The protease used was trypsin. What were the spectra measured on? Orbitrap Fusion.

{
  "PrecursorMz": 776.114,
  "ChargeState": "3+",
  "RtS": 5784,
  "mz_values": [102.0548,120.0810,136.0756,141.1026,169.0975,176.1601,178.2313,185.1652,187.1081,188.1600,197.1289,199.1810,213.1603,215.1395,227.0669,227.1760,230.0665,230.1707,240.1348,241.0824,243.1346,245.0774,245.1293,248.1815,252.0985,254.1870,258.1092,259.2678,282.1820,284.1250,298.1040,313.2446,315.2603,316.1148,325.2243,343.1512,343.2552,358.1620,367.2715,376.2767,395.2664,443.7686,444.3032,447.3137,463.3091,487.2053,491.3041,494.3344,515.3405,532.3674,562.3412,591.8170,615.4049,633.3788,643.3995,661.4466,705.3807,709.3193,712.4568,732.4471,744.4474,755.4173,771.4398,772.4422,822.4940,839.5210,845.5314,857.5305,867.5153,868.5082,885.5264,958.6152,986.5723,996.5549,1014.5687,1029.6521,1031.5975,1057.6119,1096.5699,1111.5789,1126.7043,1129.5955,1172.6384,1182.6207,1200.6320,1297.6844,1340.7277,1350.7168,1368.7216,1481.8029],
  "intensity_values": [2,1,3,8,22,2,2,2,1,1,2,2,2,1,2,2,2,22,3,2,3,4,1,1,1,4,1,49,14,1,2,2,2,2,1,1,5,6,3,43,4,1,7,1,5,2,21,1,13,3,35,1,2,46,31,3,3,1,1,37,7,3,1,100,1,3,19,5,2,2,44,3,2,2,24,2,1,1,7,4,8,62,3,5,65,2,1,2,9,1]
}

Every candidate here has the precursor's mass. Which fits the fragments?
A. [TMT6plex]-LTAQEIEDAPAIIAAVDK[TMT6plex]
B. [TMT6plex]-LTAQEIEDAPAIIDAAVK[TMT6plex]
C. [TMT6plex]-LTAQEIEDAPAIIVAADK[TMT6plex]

Answer: C ([TMT6plex]-LTAQEIEDAPAIIVAADK[TMT6plex]).

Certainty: firm
Peak assignments:
y_1: 376.2767
y_2: 491.3041
y_3: 562.3412
y_4: 633.3788
y_5: 732.4471
y_6: 845.5314
y_7: 958.6152
y_8: 1029.6521
y_9: 1126.7043
b_1: 343.2552
b_2: 444.3032
b_3: 515.3405
b_4: 643.3995
b_5: 772.4422
b_6: 885.5264
b_7: 1014.5687
b_8: 1129.5955
b_9: 1200.6320
b_10: 1297.6844
b_11: 1368.7216
b_12: 1481.8029
b_5-NH3: 755.4173
b_6-H2O: 867.5153
b_6-NH3: 868.5082
b_7-H2O: 996.5549
b_8-H2O: 1111.5789
b_9-H2O: 1182.6207
b_11-H2O: 1350.7168
a_1: 315.2603
a_4: 615.4049
a_5: 744.4474
a_6: 857.5305
a_7: 986.5723
a_9: 1172.6384
a_11: 1340.7277
internal-AP-CO: 141.1026
internal-AP: 169.0975
internal-IV-CO: 185.1652
internal-II-CO: 199.1810
internal-IV: 213.1603
internal-EI-CO: 215.1395
internal-ED-H2O: 227.0669
internal-II: 227.1760
internal-APA: 240.1348
internal-EI: 243.1346
internal-ED: 245.0774
internal-QE: 258.1092
internal-PAI: 282.1820
internal-DAP: 284.1250
internal-EDA-H2O: 298.1040
internal-EDA: 316.1148
internal-IED: 358.1620
internal-PAII: 395.2664
internal-EIED: 487.2053
internal-PAIIV: 494.3344
imm. E: 102.0548
tag ion: 230.1707